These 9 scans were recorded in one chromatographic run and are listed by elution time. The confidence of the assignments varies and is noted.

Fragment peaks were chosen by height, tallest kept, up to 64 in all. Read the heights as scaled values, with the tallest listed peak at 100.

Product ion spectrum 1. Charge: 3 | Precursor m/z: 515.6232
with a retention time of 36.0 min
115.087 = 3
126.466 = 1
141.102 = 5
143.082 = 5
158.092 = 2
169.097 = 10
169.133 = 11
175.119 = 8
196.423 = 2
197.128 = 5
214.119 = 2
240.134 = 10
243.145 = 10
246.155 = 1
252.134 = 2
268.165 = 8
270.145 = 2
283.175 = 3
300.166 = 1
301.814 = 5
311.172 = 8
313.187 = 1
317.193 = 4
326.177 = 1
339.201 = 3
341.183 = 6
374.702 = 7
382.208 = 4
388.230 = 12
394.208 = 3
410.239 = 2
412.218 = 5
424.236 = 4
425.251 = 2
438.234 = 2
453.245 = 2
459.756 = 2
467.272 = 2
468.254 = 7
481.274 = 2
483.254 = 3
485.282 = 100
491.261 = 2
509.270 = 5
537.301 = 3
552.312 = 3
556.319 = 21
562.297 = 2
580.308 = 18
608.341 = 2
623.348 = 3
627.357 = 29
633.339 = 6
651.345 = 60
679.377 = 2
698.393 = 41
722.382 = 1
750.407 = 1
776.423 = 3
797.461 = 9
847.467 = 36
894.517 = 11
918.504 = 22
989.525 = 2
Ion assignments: 115.087 (internal AA-CO); 141.102 (a2); 143.082 (internal AA); 158.092 (y1-NH3); 169.097 (b2); 169.133 (internal PV-CO); 175.119 (y1); 197.128 (internal PV); 214.119 (internal AAA); 240.134 (b3); 243.145 (y5 2+); 246.155 (y2); 252.134 (internal APT-H2O); 268.165 (internal APV); 270.145 (internal APT); 283.175 (a4); 300.166 (y3-NH3); 311.172 (b4); 313.187 (internal VAAA); 317.193 (y3); 339.201 (internal AAPV); 341.183 (y8-NH3 2+); 388.230 (y4); 410.239 (internal PVAAA); 438.234 (internal PAAPT); 468.254 (y5-NH3); 481.274 (a6); 485.282 (y5); 491.261 (b6-H2O); 509.270 (b6); 537.301 (internal PTAAPV); 552.312 (a7); 556.319 (y6); 562.297 (b7-H2O); 580.308 (b7); 623.348 (a8); 627.357 (y7); 633.339 (b8-H2O); 651.345 (b8); 698.393 (y8); 797.461 (y9); 847.467 (b10); 894.517 (y10); 918.504 (b11)
Call: APAAPTAAPVAAAPAAAR - 98%

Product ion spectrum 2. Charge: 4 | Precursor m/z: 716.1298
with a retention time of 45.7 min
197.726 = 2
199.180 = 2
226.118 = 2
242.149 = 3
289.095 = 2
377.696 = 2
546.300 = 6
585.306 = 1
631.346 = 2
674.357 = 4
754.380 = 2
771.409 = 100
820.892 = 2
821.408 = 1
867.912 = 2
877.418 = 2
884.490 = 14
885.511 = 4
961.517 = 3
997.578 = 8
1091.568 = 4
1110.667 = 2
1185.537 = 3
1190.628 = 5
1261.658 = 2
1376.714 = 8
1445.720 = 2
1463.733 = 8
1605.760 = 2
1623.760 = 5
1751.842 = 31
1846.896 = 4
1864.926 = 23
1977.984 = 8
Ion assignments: 199.180 (a2); 226.118 (internal PQ); 242.149 (internal QL); 289.095 (internal C[+57.0215]Q); 377.696 (y7-NH3 2+); 546.300 (y5); 631.346 (b12 2+); 674.357 (y6); 754.380 (y7-NH3); 771.409 (y7); 867.912 (b16-NH3 2+); 884.490 (y8); 997.578 (y9); 1110.667 (y10); 1376.714 (b13); 1445.720 (b14-H2O); 1463.733 (b14); 1605.760 (b15-H2O); 1623.760 (b15); 1751.842 (b16); 1846.896 (b17-H2O); 1864.926 (b17); 1977.984 (b18)
Call: ILKHPLASTNDADSC[+57.0215]QLIIPQSQVGR - 90%

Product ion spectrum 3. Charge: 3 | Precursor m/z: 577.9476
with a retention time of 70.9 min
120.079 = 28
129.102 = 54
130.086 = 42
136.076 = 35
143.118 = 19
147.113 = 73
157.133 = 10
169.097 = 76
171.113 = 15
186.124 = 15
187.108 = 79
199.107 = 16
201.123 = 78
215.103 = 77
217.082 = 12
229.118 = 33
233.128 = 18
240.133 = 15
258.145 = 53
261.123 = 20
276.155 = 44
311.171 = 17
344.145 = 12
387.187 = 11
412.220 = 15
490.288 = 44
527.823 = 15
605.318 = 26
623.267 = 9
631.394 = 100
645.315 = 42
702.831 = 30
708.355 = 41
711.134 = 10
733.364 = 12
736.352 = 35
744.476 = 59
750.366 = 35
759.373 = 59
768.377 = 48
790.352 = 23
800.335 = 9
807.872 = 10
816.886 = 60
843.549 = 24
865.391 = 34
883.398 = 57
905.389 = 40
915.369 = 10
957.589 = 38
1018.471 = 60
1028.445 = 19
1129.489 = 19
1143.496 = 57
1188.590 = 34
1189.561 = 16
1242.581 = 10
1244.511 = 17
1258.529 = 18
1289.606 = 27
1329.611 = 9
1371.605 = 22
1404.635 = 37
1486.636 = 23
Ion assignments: 129.102 (y1-H2O); 130.086 (y1-NH3); 136.076 (imm. Y); 143.118 (internal GI-CO); 147.113 (y1); 171.113 (internal GI); 187.108 (a2); 201.123 (internal DI-CO); 215.103 (b2); 217.082 (internal DT); 229.118 (internal DI); 258.145 (y2-H2O); 276.155 (y2); 344.145 (internal DID); 387.187 (internal IDTG); 490.288 (y4); 605.318 (y5); 645.315 (y11 2+); 702.831 (y12 2+); 750.366 (y6-H2O); 759.373 (y13 2+); 768.377 (y6); 807.872 (y14-H2O 2+); 816.886 (y14 2+); 905.389 (y7); 1018.471 (y8); 1188.590 (y10)
Call: VDIDTGIIDYDTLEK, carrying a sodium ion in place of a proton (+21.982 Da) at an undetermined site - 90%

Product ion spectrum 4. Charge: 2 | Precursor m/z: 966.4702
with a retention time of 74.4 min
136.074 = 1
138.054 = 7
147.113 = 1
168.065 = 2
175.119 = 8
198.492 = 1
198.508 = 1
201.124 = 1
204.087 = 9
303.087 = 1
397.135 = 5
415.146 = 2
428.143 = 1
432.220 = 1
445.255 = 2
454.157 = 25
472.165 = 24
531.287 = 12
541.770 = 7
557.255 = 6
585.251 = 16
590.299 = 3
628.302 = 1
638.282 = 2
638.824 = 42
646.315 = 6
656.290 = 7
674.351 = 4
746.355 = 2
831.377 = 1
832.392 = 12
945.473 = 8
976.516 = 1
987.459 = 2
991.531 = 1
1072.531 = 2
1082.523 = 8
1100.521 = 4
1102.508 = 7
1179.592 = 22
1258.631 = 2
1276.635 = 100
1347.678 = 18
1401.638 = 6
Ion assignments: 175.119 (y1); 397.135 (b4-H2O); 415.146 (b4); 432.220 (y4); 445.255 (internal PPHL); 454.157 (b5-H2O); 472.165 (b5); 531.287 (y5); 541.770 (y9 2+); 557.255 (a6); 585.251 (b6); 590.299 (y10 2+); 628.302 (y6-H2O); 638.282 (b7-H2O); 638.824 (y11 2+); 646.315 (y6); 656.290 (b7); 674.351 (y12 2+); 746.355 (internal PPHLWD); 832.392 (y7); 945.473 (y8); 987.459 (b10); 1082.523 (y9); 1100.521 (b11); 1179.592 (y10); 1258.631 (y11-H2O); 1276.635 (y11); 1347.678 (y12); 1401.638 (b13)
Call: [-18.0106]-ESDTGLAPPHLWDVAADR - 75%

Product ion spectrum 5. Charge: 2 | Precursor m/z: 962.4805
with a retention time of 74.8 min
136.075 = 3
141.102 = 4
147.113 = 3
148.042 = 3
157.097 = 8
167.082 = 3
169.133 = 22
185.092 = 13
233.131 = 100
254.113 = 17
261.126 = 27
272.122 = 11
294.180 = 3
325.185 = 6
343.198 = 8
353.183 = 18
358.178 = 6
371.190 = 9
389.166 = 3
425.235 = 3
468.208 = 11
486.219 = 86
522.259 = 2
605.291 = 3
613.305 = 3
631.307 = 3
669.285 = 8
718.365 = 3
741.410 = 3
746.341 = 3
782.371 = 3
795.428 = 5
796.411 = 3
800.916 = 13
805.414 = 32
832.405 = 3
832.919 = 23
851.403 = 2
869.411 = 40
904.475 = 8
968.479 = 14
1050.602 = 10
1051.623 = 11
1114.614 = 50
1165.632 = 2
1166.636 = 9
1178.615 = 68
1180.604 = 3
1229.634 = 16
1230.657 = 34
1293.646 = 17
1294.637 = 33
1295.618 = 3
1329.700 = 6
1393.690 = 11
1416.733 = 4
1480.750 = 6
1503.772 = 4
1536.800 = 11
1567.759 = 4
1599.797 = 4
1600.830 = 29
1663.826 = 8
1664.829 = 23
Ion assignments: 147.113 (y1); 233.131 (a2); 254.113 (internal PSS-H2O); 261.126 (b2); 272.122 (internal PSS); 294.180 (b3-CH4SO); 358.178 (b3); 371.190 (internal PSSV); 389.166 (internal SSVD); 486.219 (internal PSSVD); 613.305 (b6-H2O); 631.307 (b6); 669.285 (y5); 746.341 (b7); 782.371 (y6); 832.405 (y15 2+); 851.403 (y7-H2O); 869.411 (y7); 968.479 (y8); 1178.615 (y10); 1293.646 (y11); 1663.826 (y15)
Call: M[+15.9949]LPSSVDPLVSLMM[+31.9898]VEK - 60%; or M[+15.9949]LPSSVDPLVSLM[+31.9898]MVEK - 30%
Positional isomers that this scan does not fully resolve.

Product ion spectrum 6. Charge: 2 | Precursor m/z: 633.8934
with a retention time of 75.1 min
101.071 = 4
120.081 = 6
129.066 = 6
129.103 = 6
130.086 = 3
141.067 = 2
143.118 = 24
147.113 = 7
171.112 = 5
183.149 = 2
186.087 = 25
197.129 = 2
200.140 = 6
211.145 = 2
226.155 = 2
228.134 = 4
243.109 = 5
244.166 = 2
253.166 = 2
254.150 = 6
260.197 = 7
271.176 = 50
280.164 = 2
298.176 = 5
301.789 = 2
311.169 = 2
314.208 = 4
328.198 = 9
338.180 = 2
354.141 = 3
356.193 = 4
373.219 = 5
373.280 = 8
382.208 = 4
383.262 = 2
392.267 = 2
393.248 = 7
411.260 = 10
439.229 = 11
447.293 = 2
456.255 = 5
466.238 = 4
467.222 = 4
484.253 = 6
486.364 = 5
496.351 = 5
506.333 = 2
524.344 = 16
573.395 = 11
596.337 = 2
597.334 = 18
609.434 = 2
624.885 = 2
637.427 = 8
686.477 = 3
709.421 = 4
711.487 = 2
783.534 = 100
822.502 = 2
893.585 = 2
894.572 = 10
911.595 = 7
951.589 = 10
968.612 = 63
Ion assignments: 101.071 (a2); 129.066 (b2); 129.103 (y1-H2O); 130.086 (y1-NH3); 143.118 (internal GI-CO); 147.113 (y1); 171.112 (internal GI); 183.149 (internal PL-CO); 186.087 (b3); 211.145 (internal PL); 228.134 (internal GGI); 260.197 (y2); 280.164 (internal PLS-H2O); 298.176 (internal PLS); 314.208 (internal LSL); 328.198 (a5); 338.180 (b5-H2O); 356.193 (b5); 373.280 (y3); 383.262 (y7-H2O 2+); 392.267 (y7 2+); 411.260 (internal PLSL); 447.293 (y8-H2O 2+); 456.255 (a6); 466.238 (b6-H2O); 467.222 (b6-NH3); 484.253 (b6); 486.364 (y4); 524.344 (internal PLSLL); 573.395 (y5); 624.885 (parent-H2O 2+); 637.427 (internal PLSLLL); 686.477 (y6); 783.534 (y7); 893.585 (y8-H2O); 894.572 (y8-NH3); 911.595 (y8); 951.589 (y9-NH3); 968.612 (y9)
Call: AGGIGQPLSLLLK - 99%

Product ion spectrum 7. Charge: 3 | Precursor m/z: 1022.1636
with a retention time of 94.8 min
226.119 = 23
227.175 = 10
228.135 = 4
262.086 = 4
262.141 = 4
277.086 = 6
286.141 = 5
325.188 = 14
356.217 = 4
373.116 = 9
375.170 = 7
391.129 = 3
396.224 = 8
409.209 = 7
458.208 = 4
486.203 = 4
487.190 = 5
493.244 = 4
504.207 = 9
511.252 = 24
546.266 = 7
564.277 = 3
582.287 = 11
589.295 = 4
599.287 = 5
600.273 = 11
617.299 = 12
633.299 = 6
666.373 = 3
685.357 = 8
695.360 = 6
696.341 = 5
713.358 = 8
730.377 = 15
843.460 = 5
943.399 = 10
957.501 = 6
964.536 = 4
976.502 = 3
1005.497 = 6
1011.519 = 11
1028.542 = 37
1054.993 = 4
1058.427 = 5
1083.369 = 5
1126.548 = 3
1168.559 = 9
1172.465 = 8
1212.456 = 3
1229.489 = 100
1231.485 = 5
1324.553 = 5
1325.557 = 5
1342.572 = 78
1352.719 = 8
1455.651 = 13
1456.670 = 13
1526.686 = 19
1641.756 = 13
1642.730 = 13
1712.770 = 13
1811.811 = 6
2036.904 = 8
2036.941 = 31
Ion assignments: 226.119 (internal PQ); 227.175 (b2); 228.135 (internal NL); 262.086 (internal M[+15.9949]N); 262.141 (y2); 277.086 (internal EM[+15.9949]); 286.141 (internal VAD); 325.188 (internal PQV); 356.217 (b3); 373.116 (internal EM[+15.9949]N-H2O); 375.170 (internal M[+15.9949]NL); 391.129 (internal EM[+15.9949]N); 396.224 (internal LNAP); 409.209 (y3); 487.190 (internal SHFD); 511.252 (internal PQVAD); 546.266 (y4); 582.287 (internal PQVADA); 599.287 (b5-H2O); 600.273 (b5-NH3); 617.299 (b5); 633.299 (y5); 713.358 (b6-NH3); 730.377 (b6); 843.460 (b7); 943.399 (y7); 957.501 (b8); 1011.519 (b9-NH3); 1028.542 (b9); 1058.427 (y8); 1172.465 (y9); 1212.456 (y10-NH3); 1229.489 (y10); 1324.553 (y11-H2O); 1325.557 (y11-NH3); 1342.572 (y11); 1352.719 (b12); 1455.651 (y12); 1526.686 (y13); 1712.770 (y15); 1811.811 (y16); 2036.941 (y18)
Call: LLEM[+15.9949]NLLNAPQVADAILGNDM[+31.9898]FSHFDK - 90%

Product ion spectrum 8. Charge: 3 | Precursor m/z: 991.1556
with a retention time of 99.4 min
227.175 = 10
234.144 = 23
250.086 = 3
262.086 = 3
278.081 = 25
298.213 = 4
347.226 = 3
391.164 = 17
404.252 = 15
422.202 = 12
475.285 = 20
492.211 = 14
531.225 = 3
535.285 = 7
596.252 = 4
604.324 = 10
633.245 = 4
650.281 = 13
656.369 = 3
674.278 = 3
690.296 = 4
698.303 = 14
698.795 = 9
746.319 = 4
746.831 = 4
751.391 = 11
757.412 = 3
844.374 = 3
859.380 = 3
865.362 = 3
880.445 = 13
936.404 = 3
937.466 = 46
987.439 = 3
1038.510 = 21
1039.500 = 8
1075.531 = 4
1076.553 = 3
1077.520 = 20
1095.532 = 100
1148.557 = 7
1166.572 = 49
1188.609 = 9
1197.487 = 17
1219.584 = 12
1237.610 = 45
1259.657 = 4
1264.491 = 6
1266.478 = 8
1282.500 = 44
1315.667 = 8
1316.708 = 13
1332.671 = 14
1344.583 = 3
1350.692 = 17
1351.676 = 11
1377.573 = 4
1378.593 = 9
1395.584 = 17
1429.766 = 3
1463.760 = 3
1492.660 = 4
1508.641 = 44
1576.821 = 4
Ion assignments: 227.175 (internal IL); 234.144 (y2); 250.086 (a2); 278.081 (b2); 298.213 (internal AIL); 347.226 (y3); 391.164 (b3); 404.252 (y4); 475.285 (y5); 492.211 (b4); 531.225 (b5-H2O); 604.324 (y6); 633.245 (b6-NH3); 650.281 (b6); 751.391 (y7); 865.362 (b8); 880.445 (y8); 936.404 (b9); 937.466 (y9); 1038.510 (y10); 1077.520 (y11-H2O); 1095.532 (y11); 1148.557 (y12-H2O); 1166.572 (y12); 1219.584 (y13-H2O); 1237.610 (y13); 1264.491 (b12-H2O); 1282.500 (b12); 1332.671 (y14-H2O); 1350.692 (y14); 1377.573 (b13-H2O); 1395.584 (b13); 1463.760 (y15)
Call: NM[+31.9898]ITGTSQADC[+57.0215]AILIIAAGTGEFEAGISK - 85%

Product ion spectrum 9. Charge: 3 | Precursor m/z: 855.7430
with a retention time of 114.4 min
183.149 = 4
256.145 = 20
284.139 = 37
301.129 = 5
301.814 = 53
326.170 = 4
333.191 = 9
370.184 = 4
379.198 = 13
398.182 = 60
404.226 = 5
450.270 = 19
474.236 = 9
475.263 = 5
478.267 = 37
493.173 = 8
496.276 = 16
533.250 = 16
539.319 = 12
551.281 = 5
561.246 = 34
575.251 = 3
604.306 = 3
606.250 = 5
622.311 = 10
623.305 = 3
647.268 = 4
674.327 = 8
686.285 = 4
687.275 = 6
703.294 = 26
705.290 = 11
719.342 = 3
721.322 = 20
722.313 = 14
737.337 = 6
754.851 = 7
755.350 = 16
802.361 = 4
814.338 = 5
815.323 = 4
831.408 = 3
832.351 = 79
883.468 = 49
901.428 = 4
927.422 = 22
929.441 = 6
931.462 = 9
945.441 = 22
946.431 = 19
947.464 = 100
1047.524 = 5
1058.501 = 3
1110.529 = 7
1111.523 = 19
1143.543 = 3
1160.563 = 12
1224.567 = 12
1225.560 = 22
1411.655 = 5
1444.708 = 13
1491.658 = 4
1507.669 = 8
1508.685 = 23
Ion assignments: 326.170 (internal PLD); 333.191 (y2); 379.198 (b4-H2O); 398.182 (internal PWN); 404.226 (y3); 474.236 (y8 2+); 475.263 (y4); 478.267 (b5-H2O); 496.276 (b5); 561.246 (internal PWNY); 575.251 (internal PLGVC[+47.9847]G); 622.311 (y5); 647.268 (b6); 686.285 (b7-H2O); 737.337 (y6); 814.338 (b8-H2O); 815.323 (b8-NH3); 832.351 (b8); 883.468 (y8-CH4SO); 927.422 (b9-H2O); 929.441 (y8-H2O); 931.462 (y15 2+); 945.441 (b9); 947.464 (y8); 1058.501 (b10); 1110.529 (y9); 1224.567 (y10)
Call: EPLGVC[+47.9847]GQIIPWNYPLDM[+15.9949]AAWK - 90%

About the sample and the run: The sample was prepared from Sordaria macrospora. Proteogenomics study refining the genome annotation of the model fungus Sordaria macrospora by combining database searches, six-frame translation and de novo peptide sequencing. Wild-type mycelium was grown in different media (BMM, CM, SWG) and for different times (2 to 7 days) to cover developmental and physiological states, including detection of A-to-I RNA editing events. The sample: strain: R19027 (wild type); genotype: wild type; genome: PRJNA391581; material: mycelium; time: 7 days; medium: BMM liquid medium; method: trypsin digestion, pH 8. Protease for the digest: trypsin.